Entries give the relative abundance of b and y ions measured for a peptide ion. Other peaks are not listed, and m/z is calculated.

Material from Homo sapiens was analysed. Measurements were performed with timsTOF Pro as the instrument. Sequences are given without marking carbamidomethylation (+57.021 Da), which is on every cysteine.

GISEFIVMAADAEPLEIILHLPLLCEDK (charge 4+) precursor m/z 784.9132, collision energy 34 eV
258.145 87 b3
389.194 78 y6^2
437.721 39 y7^2
534.256 77 b5
551.213 53 y4
619.334 92 y10^2
647.340 79 b6
732.418 15 y12^2
746.408 46 b7
777.381 26 y6
796.939 63 y13^2
853.482 100 y14^2
874.434 75 y7
877.449 21 b8
902.008 37 y15^2
1002.048 46 y17^2
1019.523 44 b10
1059.561 42 y18^2
1095.080 39 y19^2
1124.577 64 y9
1132.106 44 b21^2
1134.550 62 b11
1196.119 44 y21^2
1237.661 25 y10

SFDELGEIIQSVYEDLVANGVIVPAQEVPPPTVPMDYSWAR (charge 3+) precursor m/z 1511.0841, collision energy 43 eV
519.267 25 y4
682.331 53 y5
758.866 100 y13^2
891.409 44 b8
936.951 35 y16^2
1020.996 40 y18^2
1025.451 14 y8
1070.530 44 y19^2
1124.519 13 y9
1127.072 34 y20^2
1132.552 30 b10
1219.584 4 b11
1262.139 36 y23^2
1297.657 43 y24^2
1318.652 38 b12
1322.620 26 y11
1516.725 42 y13
1610.758 10 b14

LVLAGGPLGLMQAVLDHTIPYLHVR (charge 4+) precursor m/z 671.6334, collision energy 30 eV
392.727 63 y6^2
397.281 44 b4
511.324 18 b6
524.330 51 y4
568.322 56 y9^2
682.378 27 y11^2
721.461 31 b8
731.912 53 y12^2
767.430 64 y13^2
778.482 39 b9
784.446 31 y6
831.460 28 y14^2
891.566 56 b10
896.980 27 y15^2
897.531 49 y7
982.033 100 y17^2
1038.575 39 y18^2
1087.101 20 y19^2
1115.612 44 y20^2
1144.123 78 y21^2

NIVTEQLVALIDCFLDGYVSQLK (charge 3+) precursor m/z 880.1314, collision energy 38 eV
228.134 41 b2
260.197 44 y2
327.203 36 b3
369.213 17 y6^2
388.255 30 y3
428.250 19 b4
475.287 100 y4
557.293 12 b5
574.356 53 y5
585.314 23 y10^2
665.329 15 y11^2
685.352 36 b6
722.842 14 y12^2
737.419 53 y6
779.385 15 y13^2
794.441 33 y7
798.436 63 b7
835.927 19 y14^2
871.445 21 y15^2
897.504 33 b8
909.468 61 y8
968.541 21 b9
1022.552 70 y9
1081.625 44 b10
1169.620 5 y10
1194.709 20 b11
1309.736 13 b12
1329.651 7 y11
1444.678 10 y12
1557.762 10 y13
1670.846 10 y14

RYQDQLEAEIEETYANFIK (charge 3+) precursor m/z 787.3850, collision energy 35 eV
346.162 43 b5^2
402.704 47 b6^2
407.265 41 y3
448.230 30 b3
467.225 48 b7^2
502.743 100 b8^2
521.308 23 y4
557.774 40 y9^2
563.257 36 b4
567.265 32 b9^2
592.345 30 y5
614.316 39 y10^2
623.807 27 b10^2
688.328 49 b11^2
691.316 19 b5
714.356 27 y12^2
755.409 31 y6
803.373 21 b13^2
804.400 59 b6
856.456 7 y7
920.423 30 b15^2
933.442 31 b7
985.499 30 y8
1004.480 25 b8
1050.979 45 b17^2
1114.542 32 y9
1133.522 35 b9
1227.626 29 y10
1246.606 24 b10
1356.668 18 y11
1375.649 6 b11